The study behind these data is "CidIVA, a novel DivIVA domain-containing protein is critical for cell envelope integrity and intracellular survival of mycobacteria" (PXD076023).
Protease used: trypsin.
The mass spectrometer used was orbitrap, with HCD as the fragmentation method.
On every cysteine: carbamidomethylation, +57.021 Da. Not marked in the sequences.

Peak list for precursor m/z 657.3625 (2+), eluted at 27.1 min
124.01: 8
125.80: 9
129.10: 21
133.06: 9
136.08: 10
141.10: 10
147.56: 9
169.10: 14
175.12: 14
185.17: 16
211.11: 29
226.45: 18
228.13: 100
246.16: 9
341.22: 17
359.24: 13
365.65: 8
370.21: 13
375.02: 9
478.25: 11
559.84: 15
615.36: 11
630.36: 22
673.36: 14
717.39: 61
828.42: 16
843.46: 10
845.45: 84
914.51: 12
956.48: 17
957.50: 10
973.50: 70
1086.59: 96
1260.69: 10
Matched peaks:
175.12,y1 +R
717.39,y7
845.45,y8 +Q
973.50,y9 +Q
1086.59,y10 +L
228.13,b2 +NL
341.22,b3 +L
828.42,y8-NH3
956.48,y9-NH3
478.25,y9-H2O^2+
211.11,b2-NH3
Candidate: NLLQQATAIADR
P(correct): 90%
Alternatives: nothing close
Molecular formula: C55H96N18O19; Monoisotopic mass: 1312.7099 Da; Precursor mass error: +0.4 ppm; Matched intensity: 65%; Stretches of unproven order: N1-L2, A6-D11